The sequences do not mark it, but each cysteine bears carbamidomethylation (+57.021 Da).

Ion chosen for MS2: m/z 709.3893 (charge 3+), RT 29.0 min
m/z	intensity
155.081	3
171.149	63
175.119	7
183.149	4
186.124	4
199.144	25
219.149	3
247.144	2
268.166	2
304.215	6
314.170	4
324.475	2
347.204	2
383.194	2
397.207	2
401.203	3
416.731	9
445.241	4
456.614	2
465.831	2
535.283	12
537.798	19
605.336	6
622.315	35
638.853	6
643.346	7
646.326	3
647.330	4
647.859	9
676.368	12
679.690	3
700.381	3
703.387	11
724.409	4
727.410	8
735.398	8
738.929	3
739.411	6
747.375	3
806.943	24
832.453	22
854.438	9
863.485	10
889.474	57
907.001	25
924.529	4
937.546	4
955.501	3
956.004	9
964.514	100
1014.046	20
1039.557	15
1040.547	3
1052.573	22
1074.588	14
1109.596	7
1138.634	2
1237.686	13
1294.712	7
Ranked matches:
1. VVDSLGRPIDGKGPISSTATR	99%
PTMs: none; Chemical formula: C90H156N28O31; Calculated monoisotopic mass: 2125.1491 Da; Precursor error: -1.4 ppm; Cleavages seen: 16 of 20; From protein: ATP synthase subunit alpha (atpA, P27179)
Fragment matches:
155.081	3	int GP
171.149	63	a2
175.119	7	y1
183.149	4	n/a
186.124	4	int GK
199.144	25	b2
219.149	3	n/a
247.144	2	n/a
268.166	2	int GPI
304.215	6	n/a
314.170	4	b3
324.475	2	n/a
347.204	2	y3
383.194	2	b4-H2O
397.207	2	n/a
401.203	3	b4
416.731	9	y8++
445.241	4	y9++
456.614	2	n/a
465.831	2	n/a
535.283	12	y5
537.798	19	y11++
605.336	6	n/a
622.315	35	y6
638.853	6	b13-H2O++
643.346	7	y13-NH3++
646.326	3	n/a
647.330	4	n/a
647.859	9	b13++
676.368	12	y20+++
679.690	3	n/a
700.381	3	y14++
703.387	11	prec-H2O+++
724.409	4	n/a
727.410	8	b7
735.398	8	y7
738.929	3	n/a
739.411	6	n/a
747.375	3	n/a
806.943	24	y16++
832.453	22	y8
854.438	9	n/a
863.485	10	y17++
889.474	57	y9
907.001	25	y18++
924.529	4	n/a
937.546	4	b9
955.501	3	y19-H2O++
956.004	9	y19-NH3++
964.514	100	y19++
1014.046	20	y20++
1039.557	15	n/a
1040.547	3	n/a
1052.573	22	b10
1074.588	14	y11
1109.596	7	b11
1138.634	2	n/a
1237.686	13	b12
1294.712	7	b13

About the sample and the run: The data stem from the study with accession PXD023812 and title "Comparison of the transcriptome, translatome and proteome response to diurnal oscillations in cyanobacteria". The sample originates from Synechocystis sp. PCC 6803 substr. GT-I. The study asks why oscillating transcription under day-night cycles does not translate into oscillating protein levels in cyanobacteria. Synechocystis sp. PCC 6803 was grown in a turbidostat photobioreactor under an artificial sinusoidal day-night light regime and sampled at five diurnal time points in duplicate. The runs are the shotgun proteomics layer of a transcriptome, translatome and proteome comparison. Experimental condition: strain: PCC 6803 substrain GT-I; material: cells; medium: BG-11; setting: turbidostat photobioreactor, artificial day-night light regime, 7% CO2. Digestion enzyme: trypsin. Acquired on Q Exactive HF with HCD.